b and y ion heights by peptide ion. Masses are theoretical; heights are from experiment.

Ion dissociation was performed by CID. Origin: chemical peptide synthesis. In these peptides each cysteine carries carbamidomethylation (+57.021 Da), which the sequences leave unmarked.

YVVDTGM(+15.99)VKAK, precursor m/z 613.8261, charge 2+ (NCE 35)
263.139 ... 41% b2,
346.245 ... 5% y3,
362.207 ... 9% b3,
375.713 ... 16% y7++,
433.226 ... 6% y8++,
445.313 ... 5% y4,
477.234 ... 16% b4,
482.760 ... 100% y9++,
532.294 ... 19% y10++,
540.773 ... 5% b10++,
578.282 ... 10% b5,
592.349 ... 5% y5,
649.370 ... 19% y6,
750.418 ... 41% y7,
782.339 ... 3% b7,
865.445 ... 45% y8,
881.407 ... 4% b8,
964.513 ... 84% y9,
1063.582 ... 2% y10,
1080.539 ... 6% b10

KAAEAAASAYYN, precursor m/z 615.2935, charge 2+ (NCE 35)
200.139 ... 1% b2,
271.176 ... 1% b3,
296.124 ... 39% y2,
386.203 ... 2% b9++,
400.219 ... 7% b4,
459.187 ... 30% y3,
467.735 ... 14% b10++,
471.256 ... 17% b5,
530.225 ... 14% y4,
542.293 ... 30% b6,
549.267 ... 66% b11++,
688.294 ... 21% y6,
700.362 ... 19% b8,
759.331 ... 11% y7,
771.400 ... 37% b9,
830.368 ... 8% y8,
934.463 ... 100% b10,
959.411 ... 4% y9,
1030.448 ... 2% y10,
1097.526 ... 75% b11,
1101.485 ... 2% y11

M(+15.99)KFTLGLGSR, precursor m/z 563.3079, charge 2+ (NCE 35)
175.119 ... 1% y1,
262.151 ... 2% y2,
276.138 ... 20% b2,
319.172 ... 11% y3,
423.206 ... 25% b3,
432.257 ... 7% y4,
489.278 ... 55% y5,
524.254 ... 7% b4,
602.362 ... 26% y6,
637.338 ... 14% b5,
694.359 ... 3% b6,
703.410 ... 78% y7,
807.443 ... 7% b7,
850.478 ... 100% y8,
864.465 ... 1% b8,
951.497 ... 2% b9,
978.573 ... 3% y9

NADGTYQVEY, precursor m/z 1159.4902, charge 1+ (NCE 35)
410.192 ... 1% y3,
459.183 ... 3% b5,
538.251 ... 12% y4,
622.247 ... 8% b6,
701.314 ... 12% y5,
750.305 ... 28% b7,
802.362 ... 2% y6,
849.374 ... 100% b8,
859.383 ... 6% y7,
974.410 ... 13% y8,
978.416 ... 97% b9,
1045.447 ... 7% y9

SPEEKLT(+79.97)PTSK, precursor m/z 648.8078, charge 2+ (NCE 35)
185.092 ... 2% b2,
234.145 ... 6% y2,
286.140 ... 2% b5++,
314.135 ... 11% b3,
335.193 ... 5% y3,
432.245 ... 100% y4,
433.189 ... 17% b7++,
443.177 ... 19% b4,
481.715 ... 1% b8++,
492.244 ... 3% y8++,
556.765 ... 33% y9++,
571.272 ... 18% b5,
575.755 ... 4% b10++,
605.292 ... 17% y10++,
613.259 ... 16% y5,
684.356 ... 20% b6,
726.343 ... 21% y6,
854.438 ... 16% y7,
865.370 ... 10% b7,
983.481 ... 16% y8,
1063.471 ... 3% b9,
1112.523 ... 4% y9,
1150.503 ... 3% b10

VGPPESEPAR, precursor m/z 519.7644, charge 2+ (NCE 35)
343.209 ... 3% y3,
393.193 ... 1% y7++,
441.719 ... 100% y8++,
470.230 ... 8% y9++,
559.283 ... 2% y5,
696.320 ... 2% b7,
785.379 ... 9% y7,
882.432 ... 1% y8

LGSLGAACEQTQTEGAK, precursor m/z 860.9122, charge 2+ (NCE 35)
258.145 ... 2% b3,
275.171 ... 9% y3,
371.229 ... 2% b4,
404.214 ... 8% y4,
428.250 ... 2% b5,
499.287 ... 5% b6,
505.262 ... 24% y5,
570.325 ... 8% b7,
576.253 ... 2% y10++,
611.772 ... 2% y11++,
633.320 ... 14% y6,
647.291 ... 2% y12++,
675.801 ... 8% y13++,
730.355 ... 5% b8,
732.343 ... 20% y14++,
734.368 ... 38% y7,
775.859 ... 24% y15++,
804.370 ... 6% y16++,
862.427 ... 2% y8,
987.456 ... 11% b10,
991.469 ... 42% y9,
1088.504 ... 6% b11,
1151.500 ... 100% y10,
1216.563 ... 9% b12,
1222.537 ... 88% y11,
1293.574 ... 28% y12,
1317.610 ... 4% b13,
1350.595 ... 52% y13,
1446.653 ... 9% b14,
1503.674 ... 2% b15,
1574.712 ... 6% b16

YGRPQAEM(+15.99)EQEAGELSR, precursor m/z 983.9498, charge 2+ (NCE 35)
375.235 ... 29% y3,
377.193 ... 40% b3,
474.246 ... 1% b4,
504.278 ... 4% y4,
561.299 ... 16% y5,
602.305 ... 12% b5,
632.336 ... 100% y6,
668.285 ... 4% b11++,
673.342 ... 8% b6,
683.301 ... 3% y12++,
732.315 ... 7% b13++,
761.379 ... 12% y7,
795.857 ... 18% y14++,
796.836 ... 12% b14++,
802.384 ... 73% b7,
853.378 ... 12% b15++,
873.907 ... 25% y15++,
889.437 ... 77% y8,
896.894 ... 10% b16++,
902.418 ... 21% y16++,
949.420 ... 11% b8,
1018.480 ... 14% y9,
1078.462 ... 38% b9,
1165.515 ... 40% y10,
1206.521 ... 15% b10,
1294.558 ... 10% y11,
1335.563 ... 71% b11,
1365.595 ... 16% y12,
1406.600 ... 14% b12,
1463.622 ... 3% b13,
1493.654 ... 1% y13,
1590.706 ... 42% y14,
1592.665 ... 36% b14,
1705.749 ... 10% b15,
1746.807 ... 4% y15,
1792.781 ... 12% b16

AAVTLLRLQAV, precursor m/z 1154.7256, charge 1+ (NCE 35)
343.198 ... 5% b4,
430.266 ... 3% y4,
456.282 ... 20% b5,
569.366 ... 24% b6,
586.367 ... 13% y5,
699.451 ... 8% y6,
725.467 ... 74% b7,
812.535 ... 8% y7,
838.551 ... 25% b8,
913.583 ... 1% y8,
966.609 ... 53% b9,
1012.651 ... 3% y9,
1037.647 ... 100% b10,
1083.688 ... 3% y10

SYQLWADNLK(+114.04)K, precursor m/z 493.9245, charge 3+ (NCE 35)
147.113 ... 3% y1,
251.103 ... 32% b2,
251.671 ... 4% y3++,
308.692 ... 6% y4++,
366.206 ... 9% y5++,
379.161 ... 21% b3,
389.251 ... 20% y2,
401.725 ... 40% y6++,
502.335 ... 7% y3,
551.306 ... 44% y8++,
615.336 ... 100% y9++,
616.378 ... 88% y4,
667.330 ... 4% b10++,
678.325 ... 12% b5,
696.867 ... 7% y10++,
731.405 ... 16% y5,
749.362 ... 4% b6,
802.442 ... 11% y6,
864.389 ... 2% b7,
978.432 ... 2% b8,
988.521 ... 3% y7

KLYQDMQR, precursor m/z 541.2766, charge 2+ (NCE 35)
175.119 ... 7% y1,
242.186 ... 7% b2,
303.178 ... 3% y2,
405.250 ... 5% b3,
420.687 ... 2% y6++,
434.218 ... 49% y3,
454.221 ... 1% b7++,
477.229 ... 3% y7++,
533.308 ... 44% b4,
549.245 ... 17% y4,
648.335 ... 25% b5,
677.304 ... 30% y5,
779.376 ... 3% b6,
840.367 ... 100% y6,
907.434 ... 4% b7,
953.451 ... 62% y7

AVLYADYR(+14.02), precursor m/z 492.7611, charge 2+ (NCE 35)
171.113 ... 23% b2,
189.135 ... 2% y1,
284.197 ... 31% b3,
352.198 ... 16% y2,
407.708 ... 93% y6++,
447.260 ... 31% b4,
457.243 ... 3% y7++,
467.225 ... 20% y3,
518.297 ... 13% b5,
538.262 ... 61% y4,
633.324 ... 11% b6,
701.325 ... 90% y5,
796.388 ... 2% b7,
814.409 ... 100% y6

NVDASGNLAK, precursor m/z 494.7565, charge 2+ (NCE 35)
147.113 ... 3% y1,
214.119 ... 27% b2,
218.150 ... 8% y2,
295.169 ... 1% y6++,
329.146 ... 42% b3,
331.234 ... 5% y3,
388.201 ... 1% y8++,
400.183 ... 30% b4,
437.735 ... 17% y9++,
445.277 ... 5% y4,
502.298 ... 32% y5,
544.236 ... 2% b6,
589.330 ... 59% y6,
658.279 ... 3% b7,
660.367 ... 53% y7,
771.363 ... 6% b8,
775.394 ... 100% y8,
842.400 ... 12% b9,
874.463 ... 2% y9